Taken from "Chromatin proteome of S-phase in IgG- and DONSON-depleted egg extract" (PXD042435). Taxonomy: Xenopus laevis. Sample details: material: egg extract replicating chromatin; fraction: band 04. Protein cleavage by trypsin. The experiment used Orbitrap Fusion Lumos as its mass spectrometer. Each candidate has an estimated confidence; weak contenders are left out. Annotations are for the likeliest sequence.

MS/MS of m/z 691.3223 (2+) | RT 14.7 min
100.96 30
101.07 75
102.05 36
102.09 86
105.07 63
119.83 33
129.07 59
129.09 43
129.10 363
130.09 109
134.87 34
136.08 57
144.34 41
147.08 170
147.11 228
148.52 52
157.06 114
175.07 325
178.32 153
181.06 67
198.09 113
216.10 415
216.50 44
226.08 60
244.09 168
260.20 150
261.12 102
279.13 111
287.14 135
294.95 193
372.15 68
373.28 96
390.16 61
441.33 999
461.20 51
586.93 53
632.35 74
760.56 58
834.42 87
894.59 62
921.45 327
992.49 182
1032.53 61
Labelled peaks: y1 +K = 147.11, y2 +I = 260.20, y3 +I = 373.28, y6 +SGD = 632.35, y8 +SD = 834.42, y9 +S = 921.45, y10 +A = 992.49, b2 +SS = 175.07, b4 +SQ = 390.16, b5 +A = 461.20, y1-H2O = 129.10, y1-NH3 = 130.09, b2-H2O = 157.06, b3-H2O = 244.09, b4-H2O = 372.15, a2 = 147.08, SQA internal = 287.14, immonium Q = 101.07
Best hit: SSSQASSDSGDIIK
Confidence: near certain
Molecular formula: C54H92N16O26; Calculated mass: 1380.6369 Da; Mass error: -4.9 ppm; Share of listed intensity explained: 48%; Bond coverage: 8 of 13; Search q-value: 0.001; Residues whose order the peaks leave open: S3-Q4, S7-D8, S9-D11